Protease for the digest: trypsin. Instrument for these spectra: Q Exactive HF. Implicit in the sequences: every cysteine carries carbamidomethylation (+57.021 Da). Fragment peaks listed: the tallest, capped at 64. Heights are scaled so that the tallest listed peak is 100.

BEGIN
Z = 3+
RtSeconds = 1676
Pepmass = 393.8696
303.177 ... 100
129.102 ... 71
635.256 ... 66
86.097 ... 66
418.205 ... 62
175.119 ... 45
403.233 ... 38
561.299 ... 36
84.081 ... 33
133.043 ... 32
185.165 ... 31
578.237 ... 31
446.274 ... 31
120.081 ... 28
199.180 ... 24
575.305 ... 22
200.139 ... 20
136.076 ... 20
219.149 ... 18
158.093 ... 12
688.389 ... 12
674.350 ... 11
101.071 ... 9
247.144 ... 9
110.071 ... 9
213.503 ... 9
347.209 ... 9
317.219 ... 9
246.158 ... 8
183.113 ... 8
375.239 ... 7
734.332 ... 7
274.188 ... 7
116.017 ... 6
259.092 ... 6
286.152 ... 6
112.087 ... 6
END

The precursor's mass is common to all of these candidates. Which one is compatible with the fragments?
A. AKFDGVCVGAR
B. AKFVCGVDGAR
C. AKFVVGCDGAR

Candidate C. Matched b and y fragment ions: 5 for A, 8 for B and 10 for C.

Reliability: 0.98
Annotated peaks: y1 175.119, y2 246.158, y3 303.177, y4 418.205, y5 578.237, y6 635.256, y7 734.332, b2 200.139, b3 347.209, b4 446.274, y1-NH3 158.093, y3-NH3 286.152, b2-NH3 183.113, int(FV-CO) 219.149, int(FV) 247.144, int(KFV) 375.239, int(FVVG) 403.233, Imm-K-NH3 84.081, Imm-R-NH3 112.087, Imm-F 120.081, Imm-C(cam) 133.043